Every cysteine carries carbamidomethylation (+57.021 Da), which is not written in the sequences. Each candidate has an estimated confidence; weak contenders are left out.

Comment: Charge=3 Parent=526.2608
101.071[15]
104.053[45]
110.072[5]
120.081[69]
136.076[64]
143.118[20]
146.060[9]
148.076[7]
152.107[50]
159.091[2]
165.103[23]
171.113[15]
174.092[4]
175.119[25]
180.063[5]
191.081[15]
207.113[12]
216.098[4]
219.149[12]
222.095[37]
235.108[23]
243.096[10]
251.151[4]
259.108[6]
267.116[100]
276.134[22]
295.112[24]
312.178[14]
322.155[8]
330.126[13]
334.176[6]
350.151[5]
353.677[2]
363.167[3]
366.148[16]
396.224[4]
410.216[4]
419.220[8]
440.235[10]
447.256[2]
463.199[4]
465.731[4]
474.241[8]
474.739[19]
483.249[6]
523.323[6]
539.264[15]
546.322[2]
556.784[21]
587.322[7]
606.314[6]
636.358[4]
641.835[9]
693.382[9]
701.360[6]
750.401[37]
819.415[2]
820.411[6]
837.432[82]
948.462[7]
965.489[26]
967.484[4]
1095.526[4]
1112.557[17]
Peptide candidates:
1. MYAVFQSGGK[Crotonyl]QHR, probability 99%
Modified residues: crotonylation on K10 | Precursor mass error: -0.7 ppm | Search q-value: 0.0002 | Protein: Large ribosomal subunit protein bL21 (rplU, P0AG49) | Position in protein: 1-13 | Species: Escherichia coli | Residues the ladder does not order: M1-Y2
Peaks accounted for:
267.116,a(2)
837.432,y(7)
120.081,imm. F
136.076,imm. Y
104.053,imm. M
750.401,y(6)
965.489,y(8)
175.119,y(1)
295.112,b(2)
235.108,int. YA
276.134,int. FQ
556.784,y(9)++
143.118,int. AV-CO
474.739,y(8)-NH3++
1112.557,y(9)
366.148,b(3)
101.071,imm. Q
171.113,int. AV
312.178,y(2)
207.113,int. YA-CO
440.235,y(3)
693.382,y(5)
641.835,y(11)++
419.220,y(7)++
474.241,y(8)-H2O++
948.462,y(8)-NH3
606.314,y(10)++
334.176,int. YAV
483.249,y(8)++
820.411,y(7)-NH3
110.072,imm. H
410.216,y(7)-H2O++
1095.526,y(9)-NH3
636.358,y(4)
216.098,int. QS
363.167,int. FQS
819.415,y(7)-H2O

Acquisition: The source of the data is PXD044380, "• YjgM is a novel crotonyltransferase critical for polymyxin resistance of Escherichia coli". Sample organism: Escherichia coli. Experimental condition: material: whole-cell protein; genotype: wild type; extract: crotonyl-lysine peptide enrichment. Proteins were cut into peptides with trypsin. Instrument: Q Exactive; fragmentation: HCD.